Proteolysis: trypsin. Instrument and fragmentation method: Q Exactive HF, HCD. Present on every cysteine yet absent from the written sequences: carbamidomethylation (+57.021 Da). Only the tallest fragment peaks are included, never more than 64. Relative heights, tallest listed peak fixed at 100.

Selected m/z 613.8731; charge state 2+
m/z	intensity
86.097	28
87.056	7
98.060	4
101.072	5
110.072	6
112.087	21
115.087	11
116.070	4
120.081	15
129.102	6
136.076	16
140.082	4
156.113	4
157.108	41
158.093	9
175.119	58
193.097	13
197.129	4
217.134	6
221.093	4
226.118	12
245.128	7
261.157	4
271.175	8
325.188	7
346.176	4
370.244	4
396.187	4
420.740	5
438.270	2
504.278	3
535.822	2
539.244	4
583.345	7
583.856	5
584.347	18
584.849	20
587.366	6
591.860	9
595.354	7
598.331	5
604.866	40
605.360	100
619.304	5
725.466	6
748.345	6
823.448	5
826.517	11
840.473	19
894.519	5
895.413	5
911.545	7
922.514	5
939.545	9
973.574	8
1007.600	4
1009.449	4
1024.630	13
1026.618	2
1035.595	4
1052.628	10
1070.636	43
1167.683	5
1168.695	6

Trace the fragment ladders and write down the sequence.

Precursor at m/z 613.8731 and 2+, hence neutral mass 1225.732 Da.

From the C-terminus, the y series, with water plus one proton (19.018) as its origin:
y1 175.119: +156.101 = R
y ion 725.466: +550.347 = a gap of unknown composition
y ion 826.517: +101.051 = T
y ion 973.574: +147.057 = F
y ion 1070.636: +97.062 = P
Remaining mass between the last y ion and MH+: 156.10 = R

b ladder, read from the N-terminal end, beginning with a proton (1.007):
b ion 840.473: +839.466 = a gap of unknown composition
b ion 939.545: +99.072 = V
b ion 1052.628: +113.083 = L/I
Subtract the last b ion from the whole peptide (MH+, less water): 156.10 = R

Across the two ladders, b 840.473 to the complement of y 725.466: 338.19 = a gap of unknown composition

Sequence with mass gaps: RPFT<gap 338.19>VLR. Read L as L or I.

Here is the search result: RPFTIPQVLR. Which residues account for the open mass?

338.19: IPQ, 338.195 by calculation
Whole peptide: calculated 1225.730 Da, measured 1225.732.

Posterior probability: 99%
Identified fragments: 175.119 y(1), 725.466 y(6), 826.517 y(7), 973.574 y(8), 1070.636 y(9), 535.822 y(9)^2, 840.473 b(7), 420.740 b(7)^2, 939.545 b(8), 1052.628 b(9), 157.108 y(1)-18, 158.093 y(1)-17, 271.175 y(2)-17, 370.244 y(3)-17, 595.354 y(5)-17, 598.331 b(5)-17, 823.448 b(7)-17, 922.514 b(8)-17, 1035.595 b(9)-17, 911.545 a(8), 1024.630 a(9), 604.866 precursor-18^2, 605.360 precursor-17^2, 217.134 int. PF-28, 226.118 int. PQ, 245.128 int. PF, 325.188 int. PQV, 346.176 int. PFT, 438.270 int. IPQV, 86.097 imm. L/I, 101.072 imm. Q, 112.087 imm. R-17, 120.081 imm. F